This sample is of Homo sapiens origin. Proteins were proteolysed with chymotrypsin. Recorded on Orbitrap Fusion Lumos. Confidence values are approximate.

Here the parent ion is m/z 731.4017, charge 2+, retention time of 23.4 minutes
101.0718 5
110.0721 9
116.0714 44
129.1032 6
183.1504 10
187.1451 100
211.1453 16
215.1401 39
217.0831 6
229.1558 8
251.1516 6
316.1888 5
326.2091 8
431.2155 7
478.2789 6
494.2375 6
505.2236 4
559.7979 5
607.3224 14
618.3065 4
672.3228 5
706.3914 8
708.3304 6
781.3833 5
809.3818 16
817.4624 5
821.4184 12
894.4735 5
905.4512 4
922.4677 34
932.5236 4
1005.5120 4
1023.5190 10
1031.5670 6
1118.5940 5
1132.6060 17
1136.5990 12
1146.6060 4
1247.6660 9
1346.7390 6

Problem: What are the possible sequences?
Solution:
- TLTDVENLHLPLP (very high, 99%)

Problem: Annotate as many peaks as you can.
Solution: [(110.0721, "Imm-H"), (116.0714, "y1"), (187.1451, "a2"), (211.1453, "y2-H2O"), (215.1401, "b2"), (217.0831, "internal-TD"), (229.1558, "y2"), (251.1516, "internal-LH"), (316.1888, "b3"), (326.2091, "y3"), (431.2155, "b4"), (478.2789, "internal-NLHL"), (494.2375, "internal-ENLH"), (559.7979, "b10-H2O^2"), (932.5236, "y8"), (1005.5120, "b9-H2O"), (1023.5190, "b9"), (1118.5940, "b10-H2O"), (1136.5990, "b10"), (1247.6660, "y11"), (1346.7390, "b12")]

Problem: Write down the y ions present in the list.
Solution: y1, y2, y3, y8 and y11.